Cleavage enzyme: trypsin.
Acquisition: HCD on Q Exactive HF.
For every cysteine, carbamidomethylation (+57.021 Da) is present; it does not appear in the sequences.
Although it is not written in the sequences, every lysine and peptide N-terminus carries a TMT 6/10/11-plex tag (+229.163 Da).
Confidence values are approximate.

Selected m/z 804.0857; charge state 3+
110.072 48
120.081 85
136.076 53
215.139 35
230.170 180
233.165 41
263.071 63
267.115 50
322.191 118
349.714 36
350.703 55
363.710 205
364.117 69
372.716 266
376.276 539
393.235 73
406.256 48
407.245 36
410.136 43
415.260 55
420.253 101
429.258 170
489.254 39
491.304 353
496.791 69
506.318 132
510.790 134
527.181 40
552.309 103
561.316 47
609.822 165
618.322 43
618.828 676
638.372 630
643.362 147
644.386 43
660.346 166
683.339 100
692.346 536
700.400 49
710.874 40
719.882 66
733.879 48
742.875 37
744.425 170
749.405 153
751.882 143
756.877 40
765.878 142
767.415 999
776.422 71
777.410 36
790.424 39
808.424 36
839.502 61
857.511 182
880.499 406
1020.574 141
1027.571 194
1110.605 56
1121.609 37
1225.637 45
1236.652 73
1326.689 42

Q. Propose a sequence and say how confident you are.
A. YIHTLYTDM[+15.9949]FIEFDK (prob. 99%)

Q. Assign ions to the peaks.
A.
376.276	y(1)
491.304	y(2)
638.372	y(3)
767.415	y(4)
880.499	y(5)
1027.571	y(6)
393.235	b(1)
506.318	b(2)
322.191	b(3)^2+
744.425	b(4)
372.716	b(4)^2+
857.511	b(5)
429.258	b(5)^2+
1020.574	b(6)
510.790	b(6)^2+
561.316	b(7)^2+
1236.652	b(8)
618.828	b(8)^2+
692.346	b(9)^2+
765.878	b(10)^2+
749.405	y(4)-18
1110.605	y(7)-64
1225.637	y(8)-64
1326.689	y(9)-64
363.710	b(4)-18^2+
839.502	b(5)-18
420.253	b(5)-18^2+
552.309	b(7)-18^2+
609.822	b(8)-18^2+
683.339	b(9)-18^2+
756.877	b(10)-18^2+
215.139	internal-TL
263.071	internal-DM[+15.9949]
364.117	internal-TDM[+15.9949]
410.136	internal-DM[+15.9949]F
527.181	internal-YTDM[+15.9949]
110.072	Imm-H
120.081	Imm-F
136.076	Imm-Y
230.170	intact tag